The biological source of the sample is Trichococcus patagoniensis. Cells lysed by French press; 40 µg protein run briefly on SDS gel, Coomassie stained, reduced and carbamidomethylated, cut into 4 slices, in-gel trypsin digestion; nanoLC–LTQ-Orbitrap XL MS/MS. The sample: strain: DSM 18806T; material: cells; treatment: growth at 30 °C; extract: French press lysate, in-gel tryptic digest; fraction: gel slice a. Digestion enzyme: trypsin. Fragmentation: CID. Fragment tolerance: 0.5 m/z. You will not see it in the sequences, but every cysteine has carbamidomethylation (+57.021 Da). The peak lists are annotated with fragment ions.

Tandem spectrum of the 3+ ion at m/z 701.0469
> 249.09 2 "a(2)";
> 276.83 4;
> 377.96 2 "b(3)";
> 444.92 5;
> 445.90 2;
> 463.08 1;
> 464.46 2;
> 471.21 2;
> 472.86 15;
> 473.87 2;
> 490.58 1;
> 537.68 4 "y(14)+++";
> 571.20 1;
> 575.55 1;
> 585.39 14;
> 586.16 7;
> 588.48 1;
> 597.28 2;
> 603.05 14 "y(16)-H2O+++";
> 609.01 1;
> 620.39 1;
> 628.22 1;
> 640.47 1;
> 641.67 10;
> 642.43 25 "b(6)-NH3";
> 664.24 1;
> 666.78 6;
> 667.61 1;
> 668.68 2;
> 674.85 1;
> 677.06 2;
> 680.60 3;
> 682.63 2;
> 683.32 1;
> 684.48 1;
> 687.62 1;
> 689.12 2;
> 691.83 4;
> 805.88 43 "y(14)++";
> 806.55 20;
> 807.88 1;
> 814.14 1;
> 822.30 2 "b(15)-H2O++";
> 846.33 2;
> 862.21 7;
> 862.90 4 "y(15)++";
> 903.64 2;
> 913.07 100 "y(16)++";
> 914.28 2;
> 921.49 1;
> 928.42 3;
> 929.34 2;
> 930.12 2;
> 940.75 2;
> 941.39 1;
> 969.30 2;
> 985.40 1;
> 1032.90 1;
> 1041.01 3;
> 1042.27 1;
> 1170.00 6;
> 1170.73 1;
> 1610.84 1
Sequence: YLTLPADVLITSMKDHQR, strong, 90%
Mods: none
Chemical formula: C93H153N25O28S
Precursor error: +7.2 ppm
Bonds covered: 3 of 17
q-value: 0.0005